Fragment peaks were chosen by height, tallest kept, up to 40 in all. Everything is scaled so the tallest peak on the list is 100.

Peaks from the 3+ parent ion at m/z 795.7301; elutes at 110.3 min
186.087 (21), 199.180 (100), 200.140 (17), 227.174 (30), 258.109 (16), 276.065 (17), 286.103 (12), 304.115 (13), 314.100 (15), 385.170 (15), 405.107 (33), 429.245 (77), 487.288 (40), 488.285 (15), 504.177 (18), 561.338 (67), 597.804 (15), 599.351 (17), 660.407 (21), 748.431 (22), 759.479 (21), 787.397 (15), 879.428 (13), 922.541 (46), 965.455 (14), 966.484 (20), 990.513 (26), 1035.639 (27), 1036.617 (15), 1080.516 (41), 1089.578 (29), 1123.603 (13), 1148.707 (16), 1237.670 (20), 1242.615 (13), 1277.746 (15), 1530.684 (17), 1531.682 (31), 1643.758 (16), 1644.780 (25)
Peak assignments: 487.288 -> y4 | 965.455 -> y8 | 1530.684 -> y12 | 1643.758 -> y13 +I | 227.174 -> b2 +LI | 199.180 -> a2 | 286.103 -> internal SES-H2O | 304.115 -> internal SES | 1531.682 -> y12 isotope
ID: LISESVIIC(cam)EYLDEAYPDKK - 90%
Modifications: carbamidomethylation on C9 | Calculated mass: 2384.1821 Da | Precursor error: -5.7 ppm | Cleavages seen: 5 of 19 | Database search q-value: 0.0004 | Neutral mass: 2384.168 Da | Stretches of unproven order: S3-I7, C9-L12, D13-Y16, P17-K20

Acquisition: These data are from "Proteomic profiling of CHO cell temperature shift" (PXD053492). Sample species: Cricetulus griseus. Sample details: strain: CHO-K1 (monoclonal antibody producing); material: cells; medium: SFM-II; treatment: 37 °C (no shift). The peptides result from digestion with trypsin. For these measurements the instrument was Orbitrap Eclipse and fragmentation was done by HCD.